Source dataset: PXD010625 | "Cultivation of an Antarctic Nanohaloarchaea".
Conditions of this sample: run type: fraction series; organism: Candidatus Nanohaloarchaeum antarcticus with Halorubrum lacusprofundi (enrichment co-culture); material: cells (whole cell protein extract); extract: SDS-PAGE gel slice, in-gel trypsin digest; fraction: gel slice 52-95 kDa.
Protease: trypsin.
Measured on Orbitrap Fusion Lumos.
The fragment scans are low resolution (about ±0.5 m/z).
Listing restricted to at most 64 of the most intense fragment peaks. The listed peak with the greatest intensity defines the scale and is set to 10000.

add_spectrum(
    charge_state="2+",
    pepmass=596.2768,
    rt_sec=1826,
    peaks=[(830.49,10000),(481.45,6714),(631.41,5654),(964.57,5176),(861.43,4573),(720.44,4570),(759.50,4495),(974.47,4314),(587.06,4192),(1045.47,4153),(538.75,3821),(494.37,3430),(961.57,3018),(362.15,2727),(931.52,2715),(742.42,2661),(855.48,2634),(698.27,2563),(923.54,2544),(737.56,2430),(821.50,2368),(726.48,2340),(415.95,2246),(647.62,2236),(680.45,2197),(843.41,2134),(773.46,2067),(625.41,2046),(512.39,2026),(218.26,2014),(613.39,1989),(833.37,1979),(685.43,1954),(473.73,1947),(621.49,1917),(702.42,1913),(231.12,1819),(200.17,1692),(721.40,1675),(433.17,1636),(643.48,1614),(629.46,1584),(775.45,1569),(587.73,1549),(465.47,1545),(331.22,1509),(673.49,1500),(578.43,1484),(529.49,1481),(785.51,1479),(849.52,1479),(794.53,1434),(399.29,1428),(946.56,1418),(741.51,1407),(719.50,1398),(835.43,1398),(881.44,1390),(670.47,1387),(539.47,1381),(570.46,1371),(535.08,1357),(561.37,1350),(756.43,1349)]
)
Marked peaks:
* 218.26 = y2
* 331.22 = y3
* 494.37 = y4
* 631.41 = y5
* 759.50 = y6
* 830.49 = y7
* 415.95 = y7++
* 961.57 = y8
* 481.45 = y8++
* 538.75 = y9++
* 231.12 = b2
* 362.15 = b3
* 433.17 = b4
* 561.37 = b5
* 698.27 = b6
* 861.43 = b7
* 974.47 = b8
* 1045.47 = b9
* 200.17 = y2-H2O
* 742.42 = y6-NH3
* 843.41 = b7-H2O
* 587.06 = precursor-H2O++
Ranking:
1. DDMAQHYLAK (0.99)
Modifications: none; Chemical formula: C51H78N14O17S; Precursor mass error: +0.0 ppm; Matched intensity: 49%; Neutral mass: 1190.539 Da; Order taken from the database: none